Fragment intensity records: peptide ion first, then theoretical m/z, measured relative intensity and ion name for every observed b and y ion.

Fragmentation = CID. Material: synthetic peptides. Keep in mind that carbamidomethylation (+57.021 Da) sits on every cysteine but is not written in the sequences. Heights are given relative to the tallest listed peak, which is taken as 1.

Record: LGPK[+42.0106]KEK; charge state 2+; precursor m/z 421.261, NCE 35
147.1128;0.130 [y(1)]
171.1128;0.050 [b(2)]
268.1656;0.060 [b(3)]
276.1554;0.020 [y(2)]
283.6867;1.000 [b(5)^2+]
336.2080;0.090 [y(5)^2+]
348.2080;0.050 [b(6)^2+]
364.7187;0.930 [y(6)^2+]
404.2504;0.350 [y(3)]
438.2711;0.070 [b(4)]
566.3661;0.130 [b(5)]
574.3559;0.040 [y(4)]
671.4086;0.500 [y(5)]
695.4086;0.250 [b(6)]
728.4301;0.180 [y(6)]

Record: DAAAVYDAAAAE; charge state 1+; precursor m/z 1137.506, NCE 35
591.2773;0.020 [b(6)]
706.3043;0.030 [b(7)]
710.2991;0.040 [y(7)]
777.3414;0.080 [b(8)]
809.3676;0.020 [y(8)]
848.3785;0.340 [b(9)]
919.4156;0.690 [b(10)]
990.4527;1.000 [b(11)]

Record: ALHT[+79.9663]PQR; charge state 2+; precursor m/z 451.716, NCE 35
175.1190;0.150 [y(1)]
185.1284;0.030 [b(2)]
291.1258;0.010 [y(4)^2+]
300.6307;0.010 [b(5)^2+]
303.1775;0.040 [y(2)]
322.1874;0.140 [b(3)]
359.6552;1.000 [y(5)^2+]
364.6600;0.020 [b(6)^2+]
400.2303;0.410 [y(3)]
416.1973;0.170 [y(6)^2+]
503.2014;0.090 [b(4)]
581.2443;0.070 [y(4)]
600.2542;0.020 [b(5)]
718.3032;0.080 [y(5)]
728.3127;0.040 [b(6)]

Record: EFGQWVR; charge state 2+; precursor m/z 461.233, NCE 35
175.1190;1.000 [y(1)]
274.1874;0.625 [y(2)]
277.1183;0.159 [b(2)]
294.6663;0.057 [y(4)^2+]
323.1770;0.136 [y(5)^2+]
334.1397;0.023 [b(3)]
588.3253;0.034 [y(4)]
645.3467;0.330 [y(5)]
648.2776;0.023 [b(5)]
747.3461;0.057 [b(6)]
792.4152;0.023 [y(6)]

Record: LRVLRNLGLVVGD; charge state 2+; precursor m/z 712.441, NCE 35
270.1924;0.083 [b(2)]
290.1347;0.056 [y(3)]
369.2609;0.056 [b(3)]
376.7481;0.069 [b(6)^2+]
433.2902;0.056 [b(7)^2+]
461.8009;0.111 [b(8)^2+]
482.3449;0.083 [b(4)]
502.2871;0.069 [y(5)]
518.3429;0.264 [b(9)^2+]
528.3140;0.014 [y(10)^2+]
559.3086;0.153 [y(6)]
567.8771;0.514 [b(10)^2+]
577.8482;0.014 [y(11)^2+]
617.4113;0.667 [b(11)^2+]
638.4460;0.167 [b(5)]
645.9221;1.000 [b(12)^2+]
655.8988;0.792 [y(12)^2+]
672.3926;0.056 [y(7)]
752.4890;0.056 [b(6)]
786.4356;0.028 [y(8)]
865.5731;0.069 [b(7)]
922.5945;0.028 [b(8)]
942.5367;0.056 [y(9)]
1035.6786;0.028 [b(9)]
1055.6207;0.069 [y(10)]
1134.7469;0.028 [b(10)]
1154.6892;0.264 [y(11)]

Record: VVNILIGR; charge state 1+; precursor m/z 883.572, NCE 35
313.1870;0.930 [b(3)]
345.2245;0.110 [y(3)]
426.2711;0.900 [b(4)]
458.3085;0.110 [y(4)]
539.3552;1.000 [b(5)]
571.3926;0.400 [y(5)]
652.4392;0.310 [b(6)]
685.4355;0.140 [y(6)]
709.4607;0.140 [b(7)]
784.5040;0.040 [y(7)]

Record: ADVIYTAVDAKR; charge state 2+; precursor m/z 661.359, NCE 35
286.1397;0.240 [b(3)]
303.2139;0.020 [y(2)]
374.2510;0.200 [y(3)]
380.7192;0.030 [y(7)^2+]
399.2238;0.110 [b(4)]
462.2509;0.180 [y(8)^2+]
489.2780;0.210 [y(4)]
518.7929;0.360 [y(9)^2+]
562.2871;0.080 [b(5)]
568.3271;0.400 [y(10)^2+]
574.3033;0.020 [b(11)^2+]
588.3464;0.320 [y(5)]
625.8406;0.070 [y(11)^2+]
734.3719;0.060 [b(7)]
760.4312;0.770 [y(7)]
833.4404;0.050 [b(8)]
923.4945;1.000 [y(8)]
948.4673;0.030 [b(9)]
1019.5044;0.020 [b(10)]
1036.5786;0.150 [y(9)]
1135.6470;0.010 [y(10)]